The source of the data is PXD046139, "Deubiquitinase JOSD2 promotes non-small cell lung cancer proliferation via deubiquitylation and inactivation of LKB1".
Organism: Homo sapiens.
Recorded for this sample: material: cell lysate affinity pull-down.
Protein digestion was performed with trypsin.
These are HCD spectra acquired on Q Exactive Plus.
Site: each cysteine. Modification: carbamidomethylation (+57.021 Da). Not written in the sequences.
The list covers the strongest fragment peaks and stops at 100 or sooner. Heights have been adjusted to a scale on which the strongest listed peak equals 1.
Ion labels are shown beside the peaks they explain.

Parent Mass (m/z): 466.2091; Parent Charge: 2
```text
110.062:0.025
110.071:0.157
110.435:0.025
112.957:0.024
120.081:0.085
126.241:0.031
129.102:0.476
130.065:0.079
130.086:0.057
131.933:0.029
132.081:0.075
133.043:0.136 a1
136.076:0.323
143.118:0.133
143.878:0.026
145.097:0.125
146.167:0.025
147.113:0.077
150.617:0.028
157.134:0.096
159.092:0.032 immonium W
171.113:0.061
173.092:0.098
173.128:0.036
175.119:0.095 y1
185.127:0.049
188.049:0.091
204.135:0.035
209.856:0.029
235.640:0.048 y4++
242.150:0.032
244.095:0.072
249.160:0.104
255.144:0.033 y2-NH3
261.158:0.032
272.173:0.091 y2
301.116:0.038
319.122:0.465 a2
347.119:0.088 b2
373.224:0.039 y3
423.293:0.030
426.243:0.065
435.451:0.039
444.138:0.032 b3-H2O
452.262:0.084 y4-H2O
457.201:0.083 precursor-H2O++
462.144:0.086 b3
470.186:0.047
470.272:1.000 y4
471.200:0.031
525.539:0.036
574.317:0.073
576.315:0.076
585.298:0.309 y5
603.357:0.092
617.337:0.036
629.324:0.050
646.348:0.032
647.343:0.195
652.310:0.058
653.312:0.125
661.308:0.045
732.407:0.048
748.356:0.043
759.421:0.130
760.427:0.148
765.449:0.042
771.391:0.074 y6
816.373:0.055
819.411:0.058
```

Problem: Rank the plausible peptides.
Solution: CWDPTPR 0.99

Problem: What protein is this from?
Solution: Putative segment polarity protein dishevelled homolog DVL1P1 (DVL1P1, P54792), residues 338 to 344 (shared; other genes: 1).